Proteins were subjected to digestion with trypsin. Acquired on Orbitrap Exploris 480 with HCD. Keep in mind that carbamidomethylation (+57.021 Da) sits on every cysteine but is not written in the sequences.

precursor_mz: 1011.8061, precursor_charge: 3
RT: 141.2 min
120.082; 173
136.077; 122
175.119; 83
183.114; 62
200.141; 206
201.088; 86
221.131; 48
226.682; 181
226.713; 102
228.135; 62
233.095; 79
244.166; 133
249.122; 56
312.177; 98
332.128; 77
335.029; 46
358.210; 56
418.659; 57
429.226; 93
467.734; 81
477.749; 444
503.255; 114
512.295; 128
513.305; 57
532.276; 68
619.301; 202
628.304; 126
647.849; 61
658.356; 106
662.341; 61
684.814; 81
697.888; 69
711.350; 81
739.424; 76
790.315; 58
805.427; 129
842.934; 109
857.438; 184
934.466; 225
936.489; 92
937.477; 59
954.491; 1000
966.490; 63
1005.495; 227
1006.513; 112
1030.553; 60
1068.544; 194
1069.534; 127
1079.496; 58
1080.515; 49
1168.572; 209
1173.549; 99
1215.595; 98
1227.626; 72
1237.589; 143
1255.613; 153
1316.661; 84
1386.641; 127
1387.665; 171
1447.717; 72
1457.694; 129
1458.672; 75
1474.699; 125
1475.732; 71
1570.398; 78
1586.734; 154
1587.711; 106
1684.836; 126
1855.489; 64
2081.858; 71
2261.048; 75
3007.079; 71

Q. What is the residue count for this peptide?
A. The peptide has 27 residues.

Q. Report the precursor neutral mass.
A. 3032.396 Da, from (m/z − 1.00728) × 3.

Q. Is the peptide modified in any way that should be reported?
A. No modifications to list.

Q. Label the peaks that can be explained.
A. 120.082 is immonium F, 136.077 is immonium Y, 201.088 is int. EA, 221.131 is int. TF-CO, 233.095 is int. MT, 244.166 is y2, 249.122 is int. TF, 332.128 is int. MAE, 358.210 is y3, 429.226 is y8^2, 467.734 is b8^2, 477.749 is y9^2, 503.255 is b9^2, 532.276 is y5, 619.301 is b11-H2O^2, 628.304 is b11^2, 658.356 is b6, 684.814 is b12-H2O^2, 805.427 is b7, 857.438 is y8, 934.466 is b8, 936.489 is y9-H2O, 937.477 is y9-NH3, 954.491 is y9, 1005.495 is b9, 1068.544 is y10, 1168.572 is b10, 1215.595 is y11, 1237.589 is b11-H2O, 1255.613 is b11, 1316.661 is y12, 1386.641 is b12, 1447.717 is y13, 1457.694 is b13, 1586.734 is b14

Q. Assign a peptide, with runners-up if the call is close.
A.
  RSATELFEAYSMAEMTFNPPVESSNPK | almost certain, 99%

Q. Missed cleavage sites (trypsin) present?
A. 1 (after R1).

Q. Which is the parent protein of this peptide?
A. Nucleolar complex protein 3 homolog (NOC3L, Q8WTT2), residues 730 to 756.